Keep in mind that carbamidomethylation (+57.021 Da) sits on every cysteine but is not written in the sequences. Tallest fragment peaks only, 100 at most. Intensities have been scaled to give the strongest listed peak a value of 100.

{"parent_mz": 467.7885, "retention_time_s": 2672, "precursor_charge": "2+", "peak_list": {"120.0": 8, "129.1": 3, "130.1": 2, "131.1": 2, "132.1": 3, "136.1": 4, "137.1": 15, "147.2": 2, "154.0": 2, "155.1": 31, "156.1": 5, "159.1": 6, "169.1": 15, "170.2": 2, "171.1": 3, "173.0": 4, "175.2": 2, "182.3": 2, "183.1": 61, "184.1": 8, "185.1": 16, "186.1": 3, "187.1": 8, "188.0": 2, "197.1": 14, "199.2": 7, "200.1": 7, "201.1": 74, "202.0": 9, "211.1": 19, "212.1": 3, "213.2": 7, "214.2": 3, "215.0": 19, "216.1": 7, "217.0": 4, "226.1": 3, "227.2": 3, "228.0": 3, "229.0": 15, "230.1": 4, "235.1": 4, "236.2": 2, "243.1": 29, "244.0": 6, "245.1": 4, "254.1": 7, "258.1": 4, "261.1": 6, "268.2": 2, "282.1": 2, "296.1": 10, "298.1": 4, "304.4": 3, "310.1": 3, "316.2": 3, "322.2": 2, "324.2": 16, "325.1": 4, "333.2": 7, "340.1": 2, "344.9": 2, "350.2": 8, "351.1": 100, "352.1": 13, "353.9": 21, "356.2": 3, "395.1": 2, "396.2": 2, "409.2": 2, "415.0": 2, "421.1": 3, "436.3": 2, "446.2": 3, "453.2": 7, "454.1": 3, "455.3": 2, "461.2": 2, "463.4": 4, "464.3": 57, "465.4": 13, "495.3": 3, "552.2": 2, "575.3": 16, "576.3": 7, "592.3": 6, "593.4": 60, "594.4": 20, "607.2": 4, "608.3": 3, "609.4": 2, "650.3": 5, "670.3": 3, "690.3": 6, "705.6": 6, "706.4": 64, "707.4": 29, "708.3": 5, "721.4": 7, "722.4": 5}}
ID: EVIELPVK(+8.01)
Estimated probability: 99%
PTMs: a heavy SILAC label on K8
Molecular formula: C37[13C]6H75N7[15N]2O13
Calculated mass: 933.5626 Da
Matched intensity: 57%
From protein: 26S proteasome regulatory subunit 8 homolog (RPT6, Q01939)
Location: 162-169
Organism: Saccharomyces cerevisiae
Order not shown by the fragments: E1-V2
Labelled peaks: y1 at 155.1 | y2 at 254.1 | y3 at 351.1 | y4 at 464.3 | y5 at 593.4 | y6 at 706.4 | y6++ at 353.9 | b2 at 229.0 | y1-H2O at 137.1 | y3-H2O at 333.2 | y5-H2O at 575.3 | b2-H2O at 211.1 | b3-H2O at 324.2 | b4-H2O at 453.2 | a2 at 201.1 | y3 iso1 at 352.1 | b4-H2O iso1 at 454.1 | y4 iso1 at 465.4 | y5 iso1 at 594.4 | y6 iso1 at 707.4

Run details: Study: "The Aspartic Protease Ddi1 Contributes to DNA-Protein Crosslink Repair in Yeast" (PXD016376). Derived from Saccharomyces cerevisiae. Sample details: material: chromatin fraction. Proteins were proteolysed with trypsin. Mass spectrometer Orbitrap Fusion, fragmentation HCD. MS2 resolution: low (0.5 m/z tolerance).